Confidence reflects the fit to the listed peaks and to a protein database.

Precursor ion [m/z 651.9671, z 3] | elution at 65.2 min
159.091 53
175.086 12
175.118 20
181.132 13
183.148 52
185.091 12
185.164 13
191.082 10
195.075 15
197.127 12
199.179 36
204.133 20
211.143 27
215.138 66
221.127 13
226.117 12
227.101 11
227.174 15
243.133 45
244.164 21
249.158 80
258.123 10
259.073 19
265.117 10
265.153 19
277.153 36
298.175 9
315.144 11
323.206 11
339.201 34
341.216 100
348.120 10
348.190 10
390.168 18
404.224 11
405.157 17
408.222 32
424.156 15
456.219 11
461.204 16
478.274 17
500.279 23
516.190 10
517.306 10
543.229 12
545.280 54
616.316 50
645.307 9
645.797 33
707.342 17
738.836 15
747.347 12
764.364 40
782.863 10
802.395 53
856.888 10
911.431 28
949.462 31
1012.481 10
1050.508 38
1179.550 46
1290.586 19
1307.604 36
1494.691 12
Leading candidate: IEM[Oxidation]AWQETFWAHGFGK
P(correct): 99%
Elemental formula: C92H124N22O24S; Explained intensity: 46%; Backbone bonds with an ion: 12 of 15; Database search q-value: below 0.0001; Precursor neutral mass: 1952.879 Da
Peaks accounted for: 204.133 = y2 +GK, 408.222 = y4 +GF, 545.280 = y5 +H, 616.316 = y6 +A, 802.395 = y7 +W, 949.462 = y8 +F, 1050.508 = y9 +T, 1179.550 = y10 +E, 1307.604 = y11 +Q, 747.347 = y12^2 +W, 782.863 = y13^2 +A, 243.133 = b2 +IE, 390.168 = b3 +M[Oxidation], 461.204 = b4 +A, 1290.586 = y11-NH3, 645.307 = y11-H2O^2, 645.797 = y11-NH3^2, 738.836 = y12-NH3^2, 215.138 = a2, 258.123 = int(AW), 315.144 = int(WQ), 348.120 = int(EM[Oxidation]A), 405.157 = int(M[Oxidation]AW), 159.091 = immonium W

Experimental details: For digestion, trypsin was used. Setup: Orbitrap Fusion Lumos, HCD.